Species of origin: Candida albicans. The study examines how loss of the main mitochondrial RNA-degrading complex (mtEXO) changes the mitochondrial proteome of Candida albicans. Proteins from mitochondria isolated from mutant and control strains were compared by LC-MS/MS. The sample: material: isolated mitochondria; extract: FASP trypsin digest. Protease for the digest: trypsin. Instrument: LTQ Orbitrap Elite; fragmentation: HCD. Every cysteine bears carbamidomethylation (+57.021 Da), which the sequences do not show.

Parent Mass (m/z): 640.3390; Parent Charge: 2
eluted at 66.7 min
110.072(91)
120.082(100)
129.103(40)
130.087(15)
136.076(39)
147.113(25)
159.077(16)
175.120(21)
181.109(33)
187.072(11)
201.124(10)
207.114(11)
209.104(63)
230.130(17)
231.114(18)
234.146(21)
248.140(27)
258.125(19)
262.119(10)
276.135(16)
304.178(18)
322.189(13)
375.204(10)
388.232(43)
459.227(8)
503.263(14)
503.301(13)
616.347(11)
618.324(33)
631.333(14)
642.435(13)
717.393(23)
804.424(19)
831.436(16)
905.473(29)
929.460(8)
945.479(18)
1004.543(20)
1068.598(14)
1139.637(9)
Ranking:
#1 QFVTSTLN[Deamidated]GVGR (almost certain)
Molecular formula: C55H90N16O19; Theoretical neutral mass: 1278.6568 Da; Species: Candida albicans; Measured neutral mass: 1278.663 Da
Peak annotations:
120.08 imm(F)
175.12 y1
248.14 a2
258.13 b2-H2O
276.14 b2
375.20 b3
388.23 y4
459.23 b4-NH3
503.26 y5
616.35 y6
631.33 parent-H2O 2+
717.39 y7
804.42 y8
905.47 y9
1004.54 y10